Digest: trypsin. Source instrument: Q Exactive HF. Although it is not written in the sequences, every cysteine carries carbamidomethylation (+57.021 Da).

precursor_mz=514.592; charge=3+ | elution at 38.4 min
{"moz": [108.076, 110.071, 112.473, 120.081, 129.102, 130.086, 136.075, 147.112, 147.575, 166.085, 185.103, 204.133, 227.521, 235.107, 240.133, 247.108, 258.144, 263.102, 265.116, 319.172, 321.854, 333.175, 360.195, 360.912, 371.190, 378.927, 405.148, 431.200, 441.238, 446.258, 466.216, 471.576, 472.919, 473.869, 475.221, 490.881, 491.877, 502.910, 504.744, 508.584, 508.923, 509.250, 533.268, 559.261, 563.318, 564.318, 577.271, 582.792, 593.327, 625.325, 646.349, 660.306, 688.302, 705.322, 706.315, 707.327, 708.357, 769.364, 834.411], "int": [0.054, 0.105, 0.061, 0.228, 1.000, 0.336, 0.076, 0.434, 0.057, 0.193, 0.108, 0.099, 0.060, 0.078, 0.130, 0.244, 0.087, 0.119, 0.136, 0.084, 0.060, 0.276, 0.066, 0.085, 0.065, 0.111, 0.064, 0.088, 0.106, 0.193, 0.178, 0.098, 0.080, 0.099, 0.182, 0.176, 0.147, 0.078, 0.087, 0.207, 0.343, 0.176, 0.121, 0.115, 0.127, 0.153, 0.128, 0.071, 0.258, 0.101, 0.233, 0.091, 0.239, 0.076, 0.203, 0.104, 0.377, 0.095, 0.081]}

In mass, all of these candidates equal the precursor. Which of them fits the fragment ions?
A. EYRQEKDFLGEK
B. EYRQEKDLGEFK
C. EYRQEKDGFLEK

Final answer: A, EYRQEKDFLGEK. How many b and y ions match? 10 for A, 8 for B and 8 for C.

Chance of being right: 0.99
Explained peaks: 147.11 [y1], 333.18 [y3], 446.26 [y4], 593.33 [y5], 708.36 [y6], 625.33 [y10^2], 471.58 [y11^3], 577.27 [b4], 706.32 [b5], 834.41 [b6], 475.22 [b7^2], 129.10 [y1-18], 130.09 [y1-17], 258.14 [y2-18], 431.20 [b3-18], 559.26 [b4-18], 688.30 [b5-18], 466.22 [b7-18^2], 265.12 [a2], 508.58 [precursor-18^3], 235.11 [int DF-28], 263.10 [int DF], 120.08 [imm F], 136.08 [imm Y], 508.92 [precursor-18^3 iso1]